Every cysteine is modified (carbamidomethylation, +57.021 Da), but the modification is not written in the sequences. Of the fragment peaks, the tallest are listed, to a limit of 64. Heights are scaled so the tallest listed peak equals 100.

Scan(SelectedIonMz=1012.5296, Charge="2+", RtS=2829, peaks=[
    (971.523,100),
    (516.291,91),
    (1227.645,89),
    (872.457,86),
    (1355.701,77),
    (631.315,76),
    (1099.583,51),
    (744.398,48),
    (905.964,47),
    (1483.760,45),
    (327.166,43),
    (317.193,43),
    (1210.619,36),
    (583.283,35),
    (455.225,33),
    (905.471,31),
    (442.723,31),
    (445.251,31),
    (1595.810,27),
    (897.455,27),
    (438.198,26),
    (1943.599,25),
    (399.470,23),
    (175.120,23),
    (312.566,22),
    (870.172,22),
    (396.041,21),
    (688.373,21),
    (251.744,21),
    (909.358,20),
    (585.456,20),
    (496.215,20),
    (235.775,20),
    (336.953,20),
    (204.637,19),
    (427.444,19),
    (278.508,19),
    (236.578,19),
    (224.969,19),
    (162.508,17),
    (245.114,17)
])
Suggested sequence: ITPTQQQQQVQLDAQAAR
ID confidence: confident
Formula: C84H142N28O30
Matched intensity: 63%
Cleavages seen: 13 of 17
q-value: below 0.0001
Protein match: Toll interacting protein (tollip, A0A8P4KDU9)
Location: 21-38
Organism: Dicentrarchus labrax
Precursor neutral mass: 2023.045 Da
Labelled peaks: 971.523 (y9) | 516.291 (y5) | 1227.645 (y11) | 872.457 (y8) | 1355.701 (y12) | 631.315 (y6) | 1099.583 (y10) | 744.398 (y7) | 1483.760 (y13) | 327.166 (internal-PTQ) | 317.193 (y3) | 1210.619 (y11-NH3) | 583.283 (internal-PTQQQ) | 455.225 (internal-PTQQ) | 905.471 (y16(2+)) | 445.251 (y4) | 175.120 (y1)

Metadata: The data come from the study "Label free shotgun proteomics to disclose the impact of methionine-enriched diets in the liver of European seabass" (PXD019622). The origin of the sample is Dicentrarchus labrax. The sample: material: liver; time: 85 days of feeding. The digestion used trypsin. Recorded on Q Exactive.